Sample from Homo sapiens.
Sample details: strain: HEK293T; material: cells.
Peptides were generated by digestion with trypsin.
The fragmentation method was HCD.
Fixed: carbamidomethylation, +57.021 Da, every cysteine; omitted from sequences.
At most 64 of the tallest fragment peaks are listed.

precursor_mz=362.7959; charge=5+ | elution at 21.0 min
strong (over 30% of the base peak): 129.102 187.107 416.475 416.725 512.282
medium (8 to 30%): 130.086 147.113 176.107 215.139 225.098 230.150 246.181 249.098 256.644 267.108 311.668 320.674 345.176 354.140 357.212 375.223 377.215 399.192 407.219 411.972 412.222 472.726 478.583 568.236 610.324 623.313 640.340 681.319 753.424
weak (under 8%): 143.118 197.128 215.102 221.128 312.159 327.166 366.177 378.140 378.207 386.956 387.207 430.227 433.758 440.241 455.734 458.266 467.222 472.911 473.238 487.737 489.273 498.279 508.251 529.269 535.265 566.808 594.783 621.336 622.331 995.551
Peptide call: FTKDVSHEIIQHEVK 0.99
Modified residues: none | Molecular formula: C81H128N22O25 | Intensity explained: 71% | Bonds covered: 12 of 14 | Protein: E3 ubiquitin-protein ligase RBBP6 (RBBP6, Q7Z6E9) | Protein positions: 1376-1390 | Taxon: Homo sapiens | Residues whose order the peaks leave open: F1-K3
Fragment annotation:
- y1-H2O, 129.102
- y1-NH3, 130.086
- y1, 147.113
- internal VS, 187.107
- internal DV, 215.102
- a2, 221.128
- internal SH, 225.098
- internal TK, 230.150
- y2, 246.181
- internal HE-H2O, 249.098
- y4²⁺, 256.644
- internal HE, 267.108
- y5-H2O²⁺, 311.668
- y5-NH3²⁺, 312.159
- y5²⁺, 320.674
- internal TKD-H2O, 327.166
- internal TKD, 345.176
- internal SHE, 354.140
- y3-H2O, 357.212
- internal HEV, 366.177
- y3, 375.223
- b3, 377.215
- y9³⁺, 378.207
- y10³⁺, 407.219
- internal KDVS, 430.227
- y7²⁺, 433.758
- y11³⁺, 440.241
- internal SHEI, 467.222
- b8²⁺, 472.726
- y12³⁺, 478.583
- y8-H2O²⁺, 489.273
- y8²⁺, 498.279
- internal IQHE, 508.251
- y4, 512.282
- b9²⁺, 529.269
- y9²⁺, 566.808
- y10²⁺, 610.324
- y5-H2O, 622.331
- y5-NH3, 623.313
- y5, 640.340
- y6, 753.424
- y8, 995.551